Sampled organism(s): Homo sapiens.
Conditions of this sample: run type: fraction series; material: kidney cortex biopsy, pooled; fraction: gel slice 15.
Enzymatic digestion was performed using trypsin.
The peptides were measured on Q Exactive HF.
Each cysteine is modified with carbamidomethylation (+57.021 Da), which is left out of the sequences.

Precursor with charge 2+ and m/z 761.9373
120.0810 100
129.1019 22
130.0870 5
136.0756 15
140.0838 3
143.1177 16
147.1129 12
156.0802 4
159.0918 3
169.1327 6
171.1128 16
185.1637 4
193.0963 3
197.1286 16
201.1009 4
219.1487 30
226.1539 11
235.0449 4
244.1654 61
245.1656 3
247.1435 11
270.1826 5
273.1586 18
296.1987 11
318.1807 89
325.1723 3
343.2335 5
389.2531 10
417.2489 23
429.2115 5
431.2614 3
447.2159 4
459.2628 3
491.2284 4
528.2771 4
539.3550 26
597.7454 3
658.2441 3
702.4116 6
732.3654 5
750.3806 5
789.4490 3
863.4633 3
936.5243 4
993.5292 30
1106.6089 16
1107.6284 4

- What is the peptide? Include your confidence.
  GIFVIGFSYPVVPK
Est. probability: 0.99

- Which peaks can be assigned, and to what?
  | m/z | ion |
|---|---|
| 120.0810 | immonium F |
| 318.1807 | b3 |
| 244.1654 | y2 |
| 219.1487 | FV-28 internal |
| 539.3550 | y5 |
| 417.2489 | b4 |
| 129.1019 | y1-18 |
| 197.1286 | PV internal |
| 171.1128 | b2 |
| 143.1177 | a2 |
| 136.0756 | immonium Y |
| 147.1129 | y1 |
| 247.1435 | FV internal |
| 296.1987 | PVV internal |
| 226.1539 | y2-18 |
| 389.2531 | a4 |
| 702.4116 | y6 |
| 169.1327 | PV-28 internal |
| 130.0870 | y1-17 |
| 343.2335 | y3 |
| 270.1826 | VIG internal |
| 936.5243 | y8 |
| 789.4490 | y7 |
| 459.2628 | YPVV internal |

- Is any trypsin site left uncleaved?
  Count: 0.